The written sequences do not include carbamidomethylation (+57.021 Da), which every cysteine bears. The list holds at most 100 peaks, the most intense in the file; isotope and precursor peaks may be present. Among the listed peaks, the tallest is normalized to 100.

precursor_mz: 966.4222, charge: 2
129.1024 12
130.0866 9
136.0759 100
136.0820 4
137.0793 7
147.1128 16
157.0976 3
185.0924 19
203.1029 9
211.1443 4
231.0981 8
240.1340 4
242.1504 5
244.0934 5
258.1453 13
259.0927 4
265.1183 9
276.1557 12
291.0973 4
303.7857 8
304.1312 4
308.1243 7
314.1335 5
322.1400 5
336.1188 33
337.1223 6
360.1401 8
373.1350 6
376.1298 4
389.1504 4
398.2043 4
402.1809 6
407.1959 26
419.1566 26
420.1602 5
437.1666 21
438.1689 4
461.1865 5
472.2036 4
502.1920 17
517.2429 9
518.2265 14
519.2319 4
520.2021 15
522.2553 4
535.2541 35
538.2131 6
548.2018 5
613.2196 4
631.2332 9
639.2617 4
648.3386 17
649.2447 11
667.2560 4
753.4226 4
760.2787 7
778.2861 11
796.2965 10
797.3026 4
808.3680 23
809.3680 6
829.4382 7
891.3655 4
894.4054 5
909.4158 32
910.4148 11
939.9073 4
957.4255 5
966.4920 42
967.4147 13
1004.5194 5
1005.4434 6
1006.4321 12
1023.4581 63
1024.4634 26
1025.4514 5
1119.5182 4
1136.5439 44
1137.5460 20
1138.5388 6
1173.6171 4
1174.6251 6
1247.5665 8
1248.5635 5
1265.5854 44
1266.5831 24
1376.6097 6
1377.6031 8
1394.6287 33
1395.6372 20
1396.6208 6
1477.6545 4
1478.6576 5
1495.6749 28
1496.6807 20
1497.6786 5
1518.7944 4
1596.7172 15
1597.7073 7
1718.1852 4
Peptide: DGYTTEELNTCIQMEK, probability 99%
Monoisotopic mass: 1930.8288 Da | Explained intensity: 82% | Bonds covered: 13 of 15 | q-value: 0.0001 | Cleavage: one end was not made by the enzyme
Identified fragments: 129.1024 y1-H2O+; 130.0866 y1-NH3+; 136.0759 imm Y; 137.0793 imm Y isotope; 147.1128 y1+; 185.0924 int. TT-H2O; 203.1029 int. TT; 231.0981 int. TE; 242.1504 int. IQ; 258.1453 y2-H2O+; 259.0927 int. EE; 265.1183 int. YT; 276.1557 y2+; 304.1312 int. GYT-H2O; 308.1243 a3+; 322.1400 int. GYT; 336.1188 b3+; 337.1223 b3+ isotope; 360.1401 int. TEE; 376.1298 int. NTC; 389.1504 int. QME; 402.1809 int. CIQ; 407.1959 y3+; 419.1566 b4-H2O+; 420.1602 b4-H2O+ isotope; 437.1666 b4+; 438.1689 b4+ isotope; 461.1865 int. TTEE; 517.2429 y4-H2O+; 518.2265 y4-NH3+; 519.2319 y4-NH3+ isotope; 520.2021 b5-H2O+; 535.2541 y4+; 538.2131 b5+; 639.2617 a6+; 648.3386 y5+; 649.2447 b6-H2O+; 667.2560 b6+; 778.2861 b7-H2O+; 796.2965 b7+; 797.3026 b7+ isotope; 808.3680 y6+; 809.3680 y6+ isotope; 891.3655 b8-H2O+; 909.4158 y7+; 910.4148 y7+ isotope; 1005.4434 y8-H2O+; 1006.4321 y8-NH3+; 1023.4581 y8+; 1024.4634 y8+ isotope; 1119.5182 y9-NH3+; 1136.5439 y9+; 1137.5460 y9+ isotope; 1247.5665 y10-H2O+; 1248.5635 y10-H2O+ isotope; 1265.5854 y10+; 1266.5831 y10+ isotope; 1376.6097 y11-H2O+; 1377.6031 y11-NH3+; 1394.6287 y11+; 1395.6372 y11+ isotope; 1477.6545 y12-H2O+; 1478.6576 y12-NH3+; 1495.6749 y12+; 1496.6807 y12+ isotope; 1497.6786 y12+ 2nd isotope; 1596.7172 y13+; 1597.7073 y13+ isotope

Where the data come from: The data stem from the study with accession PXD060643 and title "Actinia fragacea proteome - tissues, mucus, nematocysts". Biological source: Actinia fragacea. Proteome survey of the sea anemone Actinia fragacea, comparing the venomous nematocyst extract with four tissues (acrorhagi, tentacles, mesenteric filaments, column) and mucus secretion. Nematocysts were isolated from pooled tentacles of specimen batches, and tissues and mucus were dissected from three specimens, to catalogue toxins, antimicrobial peptides and other bioactive proteins. Recorded for this sample: extract: SDT buffer protein extract, trypsin digest. Proteins were digested with trypsin. Mass spectrometer Q Exactive HF, fragmentation HCD.